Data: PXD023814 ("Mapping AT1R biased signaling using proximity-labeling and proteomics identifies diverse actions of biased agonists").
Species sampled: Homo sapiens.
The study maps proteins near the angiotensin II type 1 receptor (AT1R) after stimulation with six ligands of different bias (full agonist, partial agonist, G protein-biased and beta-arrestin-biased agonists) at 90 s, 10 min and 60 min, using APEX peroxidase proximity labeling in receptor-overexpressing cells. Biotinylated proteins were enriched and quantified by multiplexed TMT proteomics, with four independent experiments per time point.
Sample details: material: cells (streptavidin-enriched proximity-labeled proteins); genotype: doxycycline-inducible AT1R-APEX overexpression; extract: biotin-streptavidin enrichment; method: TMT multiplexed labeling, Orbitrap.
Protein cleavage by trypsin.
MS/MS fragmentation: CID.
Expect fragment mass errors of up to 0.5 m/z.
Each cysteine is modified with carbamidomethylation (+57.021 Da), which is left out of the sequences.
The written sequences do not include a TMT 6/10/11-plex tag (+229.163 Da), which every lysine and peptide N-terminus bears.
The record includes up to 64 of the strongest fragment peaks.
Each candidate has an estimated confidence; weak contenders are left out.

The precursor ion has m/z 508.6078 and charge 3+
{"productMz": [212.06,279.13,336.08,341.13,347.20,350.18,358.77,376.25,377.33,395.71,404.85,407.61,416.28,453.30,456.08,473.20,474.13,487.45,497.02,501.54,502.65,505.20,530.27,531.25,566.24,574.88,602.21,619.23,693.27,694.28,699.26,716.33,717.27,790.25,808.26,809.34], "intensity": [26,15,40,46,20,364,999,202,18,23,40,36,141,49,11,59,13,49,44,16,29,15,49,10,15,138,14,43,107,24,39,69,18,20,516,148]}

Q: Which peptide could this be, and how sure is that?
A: {"GSVGYDPNEK": "high, 99%"}

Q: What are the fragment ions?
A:
ion	m/z
y4++	358.77
y1	376.25
y1 iso1	377.33
b6-H2O++	395.71
b6++	404.85
y5++	416.28
b7++	453.30
b3	473.20
b3 iso1	474.13
p-H2O+++	502.65
b4	530.27
b4 iso1	531.25
b9++	574.88
b5	693.27
b5 iso1	694.28
y4-NH3	699.26
y4	716.33
y4 iso1	717.27
b6	808.26
b6 iso1	809.34